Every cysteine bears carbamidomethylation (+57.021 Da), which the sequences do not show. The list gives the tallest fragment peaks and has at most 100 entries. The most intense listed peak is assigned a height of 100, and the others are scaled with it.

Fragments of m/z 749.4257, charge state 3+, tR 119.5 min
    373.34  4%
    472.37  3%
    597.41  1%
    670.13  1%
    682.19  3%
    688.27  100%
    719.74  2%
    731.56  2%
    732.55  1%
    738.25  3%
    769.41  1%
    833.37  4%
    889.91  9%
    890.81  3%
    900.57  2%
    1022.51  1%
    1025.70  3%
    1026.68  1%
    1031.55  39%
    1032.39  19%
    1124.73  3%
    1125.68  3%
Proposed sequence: GQPSVLQVVNLPIVER[+14.0157]PVCK
Confidence: 0.20
Also possible: GQPSVLQVVNLPIVE[+14.0157]RPVCK, probability 0.15; other, probability 0.65
Ions assigned for the first candidate: 719.74 y(12)++ | 833.37 y(14)++ | 889.91 y(15)++ | 1031.55 y(18)++ | 1022.51 b(10)

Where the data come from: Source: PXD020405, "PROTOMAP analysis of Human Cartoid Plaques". Sample organism: Homo sapiens. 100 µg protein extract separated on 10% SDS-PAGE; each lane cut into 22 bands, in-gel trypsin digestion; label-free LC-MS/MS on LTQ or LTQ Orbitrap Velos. Recorded for this sample: material: carotid atherosclerotic plaque tissue; clinical group: carotid atherosclerosis; method: SDS-PAGE in-gel tryptic digest, label-free LC-MS/MS; fraction: gel band 6. Protease used: trypsin. Fragmentation: CID. Fragment masses are of low resolution, good to about 0.5 m/z.